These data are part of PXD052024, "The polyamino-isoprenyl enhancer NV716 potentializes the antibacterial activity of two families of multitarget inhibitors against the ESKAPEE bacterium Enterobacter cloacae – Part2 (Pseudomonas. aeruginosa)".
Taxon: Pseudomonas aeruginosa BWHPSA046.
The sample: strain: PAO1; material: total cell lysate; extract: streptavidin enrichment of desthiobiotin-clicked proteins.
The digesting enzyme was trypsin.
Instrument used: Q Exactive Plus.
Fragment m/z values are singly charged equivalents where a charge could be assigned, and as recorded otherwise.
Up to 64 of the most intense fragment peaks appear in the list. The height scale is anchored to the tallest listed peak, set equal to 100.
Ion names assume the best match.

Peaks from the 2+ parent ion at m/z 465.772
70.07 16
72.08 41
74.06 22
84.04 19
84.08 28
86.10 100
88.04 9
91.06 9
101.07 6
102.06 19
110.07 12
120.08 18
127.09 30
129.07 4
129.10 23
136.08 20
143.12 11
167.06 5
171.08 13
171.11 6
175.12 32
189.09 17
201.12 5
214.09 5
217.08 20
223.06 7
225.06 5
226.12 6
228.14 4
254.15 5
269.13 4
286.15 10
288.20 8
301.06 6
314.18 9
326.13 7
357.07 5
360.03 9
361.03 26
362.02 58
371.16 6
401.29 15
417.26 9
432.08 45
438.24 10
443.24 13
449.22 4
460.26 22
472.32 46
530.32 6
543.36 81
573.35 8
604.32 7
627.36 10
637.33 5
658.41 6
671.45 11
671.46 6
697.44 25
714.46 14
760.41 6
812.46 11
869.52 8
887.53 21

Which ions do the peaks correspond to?
y1 +R 175.12 | y2 +L 288.20 | y3 +L 401.29 | y4 +A 472.32 | y5 +A 543.36 | y6 +K[Carbamyl] 714.46 | b2 +TD 217.08 | y6-17 697.44 | y7-17 812.46 | b3-17 371.16 | a1 74.06 | a2 189.09 | internal K[Carbamyl]AA 314.18 | immonium L/I 86.10 | immonium D 88.04

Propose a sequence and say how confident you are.
TDK[Carbamyl]AALLR (probable)

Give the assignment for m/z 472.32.
The annotation at m/z 472.32 is y4, which stands for the last 4 residues (ALLR), charge 1+.